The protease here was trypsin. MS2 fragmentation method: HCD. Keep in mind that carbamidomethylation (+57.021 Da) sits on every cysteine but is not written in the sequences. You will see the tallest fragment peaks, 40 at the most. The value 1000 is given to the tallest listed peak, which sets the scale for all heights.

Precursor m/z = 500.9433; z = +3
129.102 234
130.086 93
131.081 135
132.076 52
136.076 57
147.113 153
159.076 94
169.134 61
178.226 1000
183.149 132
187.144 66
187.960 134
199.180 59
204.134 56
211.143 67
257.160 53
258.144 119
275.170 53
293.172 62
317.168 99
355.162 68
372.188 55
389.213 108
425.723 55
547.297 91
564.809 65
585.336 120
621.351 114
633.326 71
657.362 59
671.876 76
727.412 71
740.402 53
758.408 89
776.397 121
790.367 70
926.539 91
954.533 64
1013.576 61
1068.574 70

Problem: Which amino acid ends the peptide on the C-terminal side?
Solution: K, that is, lysine.

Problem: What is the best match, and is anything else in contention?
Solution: ASTLNRVSSPVNQK, 0.99

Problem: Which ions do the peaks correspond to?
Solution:
mz,ion
147.113,y1
275.170,y2
389.213,y3
585.336,y5
293.172,y5 2+
564.809,y10 2+
621.351,y11 2+
671.876,y12 2+
159.076,b2
129.102,y1-H2O
130.086,y1-NH3
257.160,y2-H2O
258.144,y2-NH3
372.188,y3-NH3
131.081,a2

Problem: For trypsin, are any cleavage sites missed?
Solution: After R6; 1 in total.

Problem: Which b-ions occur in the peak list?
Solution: b2.

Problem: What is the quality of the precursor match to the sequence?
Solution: From the calculated m/z, 500.9425, an error of +1.6 ppm follows.